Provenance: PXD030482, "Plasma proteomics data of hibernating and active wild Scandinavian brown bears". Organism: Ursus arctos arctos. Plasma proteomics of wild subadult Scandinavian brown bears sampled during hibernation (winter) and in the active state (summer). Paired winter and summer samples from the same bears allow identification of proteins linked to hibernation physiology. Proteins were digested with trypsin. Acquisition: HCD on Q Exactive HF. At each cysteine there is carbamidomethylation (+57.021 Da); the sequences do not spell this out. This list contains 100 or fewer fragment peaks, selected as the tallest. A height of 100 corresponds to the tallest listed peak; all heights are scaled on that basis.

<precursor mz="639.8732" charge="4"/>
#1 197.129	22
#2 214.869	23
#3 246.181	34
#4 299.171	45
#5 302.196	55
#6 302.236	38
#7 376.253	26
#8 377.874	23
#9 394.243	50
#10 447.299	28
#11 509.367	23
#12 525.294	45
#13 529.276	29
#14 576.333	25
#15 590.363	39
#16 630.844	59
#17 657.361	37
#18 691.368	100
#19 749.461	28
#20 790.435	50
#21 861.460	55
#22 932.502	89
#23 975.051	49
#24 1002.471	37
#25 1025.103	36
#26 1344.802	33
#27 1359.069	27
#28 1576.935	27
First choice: QGLLPVLESFKVSLLAAVDEATKK (probable)
Theoretical neutral mass: 2555.4574 Da; Mass error: +2.4 ppm; Intensity explained: 51%; Cleavages seen: 9 of 23; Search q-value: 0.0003; From protein: Apolipoprotein A-I (APOA1, A0A452S0P0); Residues: 239-262; Precursor neutral mass: 2555.464 Da; Residues the ladder does not order: Q1-L3, L4-V6, L7-L15, T22-K24
Fragment assignments:
- internal-PV, 197.129
- b3, 299.171
- y3, 376.253
- b4-H2O, 394.243
- y4, 447.299
- y5, 576.333
- b6-H2O, 590.363
- y6, 691.368
- y7, 790.435
- y8, 861.460
- y9, 932.502
- y18^2, 975.051